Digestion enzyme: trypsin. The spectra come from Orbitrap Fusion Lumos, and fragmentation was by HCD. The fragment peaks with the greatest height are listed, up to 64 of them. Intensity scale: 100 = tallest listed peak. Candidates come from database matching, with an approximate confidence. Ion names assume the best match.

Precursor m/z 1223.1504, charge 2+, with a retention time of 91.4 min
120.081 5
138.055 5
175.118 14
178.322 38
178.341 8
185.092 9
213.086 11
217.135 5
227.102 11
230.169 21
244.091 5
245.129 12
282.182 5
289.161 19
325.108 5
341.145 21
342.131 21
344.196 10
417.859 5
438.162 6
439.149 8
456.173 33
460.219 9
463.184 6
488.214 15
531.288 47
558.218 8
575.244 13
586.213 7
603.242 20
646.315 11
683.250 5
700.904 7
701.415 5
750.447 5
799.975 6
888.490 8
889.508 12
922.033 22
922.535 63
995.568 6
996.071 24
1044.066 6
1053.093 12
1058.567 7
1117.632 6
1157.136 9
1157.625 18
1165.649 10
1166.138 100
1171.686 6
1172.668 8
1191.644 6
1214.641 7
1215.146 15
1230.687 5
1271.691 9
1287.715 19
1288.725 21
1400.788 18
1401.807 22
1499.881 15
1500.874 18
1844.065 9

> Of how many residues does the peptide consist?
Its length is 19 residues.

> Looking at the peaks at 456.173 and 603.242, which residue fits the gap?
For a gap of 147.069, the match is phenylalanine (F), with residue mass 147.068.

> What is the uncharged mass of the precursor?
Result 2444.286 Da; calc: (m/z − 1.00728) × 2.

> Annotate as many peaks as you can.
175.118 (y1); 289.161 (y2); 531.288 (y4); 646.315 (y5); 1230.687 (y8); 1287.715 (y9); 1400.788 (y10); 700.904 (y10++); 1499.881 (y11); 750.447 (y11++); 799.975 (y12++); 922.033 (y14++); 995.568 (y15++); 1165.649 (y18++); 213.086 (b2); 342.131 (b3); 456.173 (b4); 603.242 (b5); 1044.066 (y16-NH3++); 1157.136 (y18-NH3++); 438.162 (b4-H2O); 439.149 (b4-NH3); 586.213 (b5-NH3); 185.092 (a2); 575.244 (a5); 1214.641 (p-NH3++); 341.145 (internal-PEN); 344.196 (internal-PFV); 488.214 (internal-PENF); 120.081 (immonium F); 230.169 (whole tag); 1215.146 (p-NH3++ 13C); 1288.725 (y9 13C); 1500.874 (y11 13C)

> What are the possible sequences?
DPENFPFVVLGNK[TMT6plex]IDLENR (confidence 99%)

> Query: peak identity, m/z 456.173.
Peak at m/z 456.173, assigned b4: the first 4 residues (DPEN), charge 1+.

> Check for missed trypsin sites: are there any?
missed=1; after K13.